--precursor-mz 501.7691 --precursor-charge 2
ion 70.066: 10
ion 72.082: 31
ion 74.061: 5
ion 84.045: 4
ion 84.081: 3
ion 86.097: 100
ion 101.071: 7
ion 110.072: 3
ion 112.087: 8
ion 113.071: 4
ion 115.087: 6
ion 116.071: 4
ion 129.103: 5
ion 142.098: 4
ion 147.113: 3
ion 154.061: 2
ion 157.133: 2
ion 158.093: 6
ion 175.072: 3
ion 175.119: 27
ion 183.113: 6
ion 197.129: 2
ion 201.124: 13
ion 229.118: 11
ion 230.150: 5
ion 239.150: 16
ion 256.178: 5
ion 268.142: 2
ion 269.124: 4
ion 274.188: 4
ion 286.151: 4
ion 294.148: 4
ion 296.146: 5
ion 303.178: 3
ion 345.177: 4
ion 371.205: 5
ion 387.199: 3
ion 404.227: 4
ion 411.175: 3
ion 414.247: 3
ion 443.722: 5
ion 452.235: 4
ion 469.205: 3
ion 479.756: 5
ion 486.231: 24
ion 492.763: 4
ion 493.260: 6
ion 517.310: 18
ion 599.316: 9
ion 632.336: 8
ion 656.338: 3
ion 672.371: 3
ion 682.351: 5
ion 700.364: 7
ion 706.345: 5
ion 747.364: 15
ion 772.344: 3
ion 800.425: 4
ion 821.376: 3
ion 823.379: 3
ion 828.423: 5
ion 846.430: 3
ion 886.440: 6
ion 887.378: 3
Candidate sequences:
* VRDDLTQR: 0.99
Explained intensity: 76%
Labelled peaks: 86.097: imm. L/I; 72.082: imm. V; 175.119: y1; 486.231: b4; 517.310: y4; 239.150: b2-NH3; 747.364: y6; 201.124: int(DL-CO); 229.118: int(DL); 599.316: b5; 632.336: y5; 112.087: imm. R-NH3; 101.071: imm. Q; 700.364: b6; 493.260: precursor-NH3 2+; 158.093: y1-NH3; 886.440: y7-NH3; 371.205: b3; 682.351: b6-H2O; 74.061: imm. T; 443.722: y7-NH3 2+; 828.423: b7; 256.178: b2; 84.045: imm. Q-NH3; 286.151: y2-NH3; 404.227: y3; 800.425: a7; 452.235: y7 2+; 492.763: precursor-H2O 2+; 672.371: a6; 303.178: y2; 469.205: b4-NH3; 387.199: y3-NH3

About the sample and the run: The proteins underwent trypsin digestion. Fragmentation | HCD.